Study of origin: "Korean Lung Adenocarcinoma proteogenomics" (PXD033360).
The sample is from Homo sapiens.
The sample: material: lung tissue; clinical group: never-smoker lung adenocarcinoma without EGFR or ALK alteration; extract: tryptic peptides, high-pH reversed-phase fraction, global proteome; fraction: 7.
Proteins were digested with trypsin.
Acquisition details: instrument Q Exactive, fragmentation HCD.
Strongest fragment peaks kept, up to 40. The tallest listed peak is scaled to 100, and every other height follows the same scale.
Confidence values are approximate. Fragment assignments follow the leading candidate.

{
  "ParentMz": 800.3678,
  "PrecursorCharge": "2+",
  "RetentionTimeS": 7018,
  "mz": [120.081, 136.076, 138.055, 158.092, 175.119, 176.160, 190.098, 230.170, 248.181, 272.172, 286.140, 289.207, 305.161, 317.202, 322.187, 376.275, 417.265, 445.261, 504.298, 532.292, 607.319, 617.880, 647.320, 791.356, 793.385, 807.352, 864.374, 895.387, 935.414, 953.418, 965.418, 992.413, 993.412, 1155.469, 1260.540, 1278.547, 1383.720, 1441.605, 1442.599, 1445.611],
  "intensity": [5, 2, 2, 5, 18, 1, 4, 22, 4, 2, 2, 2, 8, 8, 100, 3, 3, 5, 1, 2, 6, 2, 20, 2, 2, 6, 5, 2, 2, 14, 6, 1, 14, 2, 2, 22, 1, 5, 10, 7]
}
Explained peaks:
175.119	y1 +R
322.187	y2 +F
607.319	y5 +LGD
793.385	y7 +GE
953.418	y8 +C(cam)
1155.469	y10 +SD
317.202	b1 +(tmt)-S
445.261	b2 +Q
532.292	b3 +S
647.320	b4 +D
807.352	b5 +C(cam)
864.374	b6 +G
993.412	b7 +E
1278.547	b10 +LGD
158.092	y1-NH3
305.161	y2-NH3
1260.540	b10-H2O
289.207	a1
417.265	a2
504.298	a3
965.418	a7
791.356	precursor-H2O^2+
286.140	internal LGD
120.081	immonium F
230.170	intact tag
Putative peptide: (tmt)-SQSDC(cam)GELGDFR
How sure: firm, 99%
PTMs: a TMT 6/10/11-plex tag on the N-terminus and carbamidomethylation on C5
Formula: C62[13C]4H103N18[15N]O25S
Precursor mass error: +0.8 ppm
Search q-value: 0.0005
Taxon: Homo sapiens
Neutral mass: 1598.721 Da
Stretches of unproven order: L8-D10